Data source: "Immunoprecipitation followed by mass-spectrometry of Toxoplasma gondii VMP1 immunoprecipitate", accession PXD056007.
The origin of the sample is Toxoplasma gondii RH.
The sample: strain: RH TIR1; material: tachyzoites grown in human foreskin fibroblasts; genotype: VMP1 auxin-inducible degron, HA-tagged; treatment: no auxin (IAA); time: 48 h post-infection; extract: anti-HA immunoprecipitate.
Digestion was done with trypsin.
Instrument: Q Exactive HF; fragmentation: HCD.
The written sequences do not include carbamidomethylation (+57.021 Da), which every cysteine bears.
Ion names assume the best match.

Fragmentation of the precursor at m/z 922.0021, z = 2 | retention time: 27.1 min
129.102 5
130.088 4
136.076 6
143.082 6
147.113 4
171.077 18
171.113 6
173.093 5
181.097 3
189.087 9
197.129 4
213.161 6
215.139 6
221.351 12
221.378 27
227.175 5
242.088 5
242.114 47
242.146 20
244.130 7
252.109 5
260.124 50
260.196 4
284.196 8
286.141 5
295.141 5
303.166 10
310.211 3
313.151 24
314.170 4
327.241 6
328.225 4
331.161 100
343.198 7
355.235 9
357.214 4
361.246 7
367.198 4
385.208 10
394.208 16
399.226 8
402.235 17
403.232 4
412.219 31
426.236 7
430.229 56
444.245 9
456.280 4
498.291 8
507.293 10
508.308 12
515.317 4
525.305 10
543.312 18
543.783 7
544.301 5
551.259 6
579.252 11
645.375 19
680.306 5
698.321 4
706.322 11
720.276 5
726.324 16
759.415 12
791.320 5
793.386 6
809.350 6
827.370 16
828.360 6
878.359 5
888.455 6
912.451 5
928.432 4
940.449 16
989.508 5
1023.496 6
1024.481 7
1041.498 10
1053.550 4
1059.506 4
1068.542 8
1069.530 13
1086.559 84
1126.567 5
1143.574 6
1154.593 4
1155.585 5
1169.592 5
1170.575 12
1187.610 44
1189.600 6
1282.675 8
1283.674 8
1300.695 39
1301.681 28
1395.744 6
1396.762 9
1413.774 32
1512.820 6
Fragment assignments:
- y1 +K, 147.113
- y2 +L, 260.196
- y3 +T, 361.246
- y4 +F, 508.308
- y5 +H, 645.375
- y6 +N, 759.415
- y7 +E, 888.455
- y8 +T, 989.508
- y9 +P, 1086.559
- y9^2+, 543.783
- y10 +T, 1187.610
- y11 +L, 1300.695
- y12 +I, 1413.774
- b2 +ST, 189.087
- b3 +A, 260.124
- b4 +A, 331.161
- b5 +V, 430.229
- b6 +I, 543.312
- y1-18, 129.102
- y1-17, 130.088
- y9-18, 1068.542
- y9-17, 1069.530
- y10-18, 1169.592
- y10-17, 1170.575
- y11-18, 1282.675
- y11-17, 1283.674
- y12-17, 1396.762
- b2-18, 171.077
- b3-18, 242.114
- b4-18, 313.151
- b5-18, 412.219
- b6-18, 525.305
- a4, 303.166
- a5, 402.235
- a6, 515.317
- int AA, 143.082
- int AV, 171.113
- int TA, 173.093
- int LT-18, 197.129
- int VI, 213.161
- int LT, 215.139
- int IL, 227.175
- int TAA, 244.130
- int NH, 252.109
- int AVI, 284.196
- int ILT-18, 310.211
- int ILT, 328.225
- int TAAV, 343.198
- int AAVI, 355.235
- int PTENH, 579.252
- int PTENHF, 726.324
Candidates, best first:
  STAAVILTPTENHFTLK: 99%
Modifications: none; Chemical formula: C83H135N21O26; Share of listed intensity explained: 69%; Cleavages seen: 15 of 16; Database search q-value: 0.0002; Precursor neutral mass: 1841.990 Da; Stretches of unproven order: S1-T2